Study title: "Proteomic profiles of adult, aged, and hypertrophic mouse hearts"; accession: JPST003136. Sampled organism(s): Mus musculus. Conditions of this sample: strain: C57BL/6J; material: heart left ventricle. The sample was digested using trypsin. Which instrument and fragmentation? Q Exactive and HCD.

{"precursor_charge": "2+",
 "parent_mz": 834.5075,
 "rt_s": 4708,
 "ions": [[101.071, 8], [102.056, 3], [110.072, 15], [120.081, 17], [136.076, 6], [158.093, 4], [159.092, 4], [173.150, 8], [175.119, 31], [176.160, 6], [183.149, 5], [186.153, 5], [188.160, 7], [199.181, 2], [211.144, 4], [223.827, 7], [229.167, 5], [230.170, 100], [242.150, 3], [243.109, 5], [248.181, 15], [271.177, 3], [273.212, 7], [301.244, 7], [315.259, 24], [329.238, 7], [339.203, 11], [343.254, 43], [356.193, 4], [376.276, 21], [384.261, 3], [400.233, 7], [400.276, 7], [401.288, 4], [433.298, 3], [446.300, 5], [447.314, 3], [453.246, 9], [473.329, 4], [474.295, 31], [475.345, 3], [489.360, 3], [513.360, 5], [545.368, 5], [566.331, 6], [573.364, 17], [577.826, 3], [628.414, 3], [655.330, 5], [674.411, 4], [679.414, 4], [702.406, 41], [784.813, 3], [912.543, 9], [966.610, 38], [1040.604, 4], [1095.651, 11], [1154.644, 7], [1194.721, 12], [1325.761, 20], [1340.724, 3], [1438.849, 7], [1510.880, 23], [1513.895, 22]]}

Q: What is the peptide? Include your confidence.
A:
* (+229.16)-LMVEPLQNILIR	firm

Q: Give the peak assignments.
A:
101.071,imm(Q)
102.056,imm(E)
158.093,y1-NH3
175.119,y1
183.149,PL-CO internal
211.144,PL internal
230.170,cleaved tag
242.150,LQ internal
243.109,QN internal
271.177,y2-NH3
315.259,a1
339.203,PLQ internal
343.254,b1
356.193,LQN internal
384.261,y3-NH3
401.288,y3
446.300,a2
453.246,PLQN internal
474.295,b2
545.368,a3
566.331,PLQNI internal
573.364,b3
628.414,y5
674.411,a4
679.414,PLQNIL internal
702.406,b4
912.543,b6
966.610,y8
1040.604,b7
1095.651,y9
1154.644,b8
1194.721,y10
1325.761,y11

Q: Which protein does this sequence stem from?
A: Cullin-2 (Cul2, Q9D4H8), residues 150 to 161.

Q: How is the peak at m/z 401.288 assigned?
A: The annotation at m/z 401.288 is y3, which stands for the last 3 residues (LIR), charge 1+.